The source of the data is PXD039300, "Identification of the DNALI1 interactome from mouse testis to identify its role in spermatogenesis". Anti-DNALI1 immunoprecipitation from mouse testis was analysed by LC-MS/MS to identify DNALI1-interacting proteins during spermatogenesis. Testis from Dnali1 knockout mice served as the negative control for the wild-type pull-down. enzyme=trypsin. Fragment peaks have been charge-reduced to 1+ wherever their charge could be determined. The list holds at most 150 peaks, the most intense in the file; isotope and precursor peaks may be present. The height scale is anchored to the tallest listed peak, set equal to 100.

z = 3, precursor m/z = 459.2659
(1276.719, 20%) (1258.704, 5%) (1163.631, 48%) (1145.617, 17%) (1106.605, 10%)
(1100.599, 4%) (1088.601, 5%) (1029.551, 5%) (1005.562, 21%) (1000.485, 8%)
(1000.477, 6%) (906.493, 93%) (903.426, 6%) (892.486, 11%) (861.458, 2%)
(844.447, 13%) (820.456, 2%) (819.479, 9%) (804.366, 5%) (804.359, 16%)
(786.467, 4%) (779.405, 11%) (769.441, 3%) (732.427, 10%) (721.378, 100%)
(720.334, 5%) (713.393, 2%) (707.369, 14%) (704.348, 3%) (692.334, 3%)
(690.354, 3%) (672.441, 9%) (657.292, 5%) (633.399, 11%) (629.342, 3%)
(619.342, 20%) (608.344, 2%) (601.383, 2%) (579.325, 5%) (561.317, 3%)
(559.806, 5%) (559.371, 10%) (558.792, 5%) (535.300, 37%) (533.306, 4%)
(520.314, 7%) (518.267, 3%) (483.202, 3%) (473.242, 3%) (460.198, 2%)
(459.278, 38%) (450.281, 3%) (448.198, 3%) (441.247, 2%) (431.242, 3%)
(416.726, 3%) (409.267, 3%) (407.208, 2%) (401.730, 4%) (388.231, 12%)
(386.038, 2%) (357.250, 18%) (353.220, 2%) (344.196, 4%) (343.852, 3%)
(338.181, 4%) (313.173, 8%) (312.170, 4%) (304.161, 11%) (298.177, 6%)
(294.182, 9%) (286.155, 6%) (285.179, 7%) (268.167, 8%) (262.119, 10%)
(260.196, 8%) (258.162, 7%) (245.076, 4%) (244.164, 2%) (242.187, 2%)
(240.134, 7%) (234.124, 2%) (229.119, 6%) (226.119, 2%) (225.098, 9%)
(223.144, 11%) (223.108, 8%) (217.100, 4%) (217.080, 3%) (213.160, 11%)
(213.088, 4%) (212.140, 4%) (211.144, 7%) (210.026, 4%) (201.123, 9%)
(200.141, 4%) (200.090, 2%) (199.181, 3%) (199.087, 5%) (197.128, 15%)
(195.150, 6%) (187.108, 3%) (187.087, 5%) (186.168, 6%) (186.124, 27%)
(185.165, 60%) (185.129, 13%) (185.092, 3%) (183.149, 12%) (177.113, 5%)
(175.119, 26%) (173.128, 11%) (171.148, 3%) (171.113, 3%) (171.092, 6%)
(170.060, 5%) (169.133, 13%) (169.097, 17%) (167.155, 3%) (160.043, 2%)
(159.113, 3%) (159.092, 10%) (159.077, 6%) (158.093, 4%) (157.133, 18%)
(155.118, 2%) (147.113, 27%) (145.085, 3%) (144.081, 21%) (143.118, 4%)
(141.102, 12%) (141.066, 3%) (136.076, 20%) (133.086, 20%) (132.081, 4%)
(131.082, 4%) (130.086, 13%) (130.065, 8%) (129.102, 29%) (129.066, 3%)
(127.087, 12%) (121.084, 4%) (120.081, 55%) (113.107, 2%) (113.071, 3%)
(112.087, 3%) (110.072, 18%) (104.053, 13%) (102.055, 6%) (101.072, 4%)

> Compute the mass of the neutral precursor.
It comes to 1374.776 Da, via (m/z − 1.00728) × 3.

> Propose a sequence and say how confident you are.
VLGTVK[+57.0215]WFNVR
P(correct): 90%
Runners-up: none close

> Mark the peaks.
112.087 imm. R-NH3 | 120.081 imm. F | 121.084 imm. F isotope | 131.082 internal GT-CO | 141.066 internal GT-H2O | 143.118 internal LG-CO | 158.093 y1-NH3+ | 159.077 internal GT | 159.092 imm. W | 171.113 internal LG | 173.128 internal TV-CO | 175.119 y1+ | 185.165 a2+ | 186.168 a2+ isotope | 195.150 b2-H2O+ | 201.123 internal TV | 213.160 b2+ | 234.124 internal FN-CO | 242.187 a3+ | 262.119 internal FN | 353.220 b4-H2O+ | 388.231 y3+ | 448.198 internal WFN | 518.267 y4-NH3+ | 535.300 y4+ | 704.348 y5-NH3+ | 721.378 y5+ | 906.493 y6+ | 1005.562 y7+ | 1088.601 y8-H2O+ | 1106.605 y8+ | 1145.617 y9-H2O+ | 1163.631 y9+ | 1258.704 y10-H2O+ | 1276.719 y10+

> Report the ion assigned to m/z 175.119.
The signal at m/z 175.119 corresponds to y1+, namely the last residue (R), charge 1+.

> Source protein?
Y-box-binding protein 1 (Ybx1, P62960), residues 57 to 67; the same sequence is also encoded elsewhere (other genes: 3).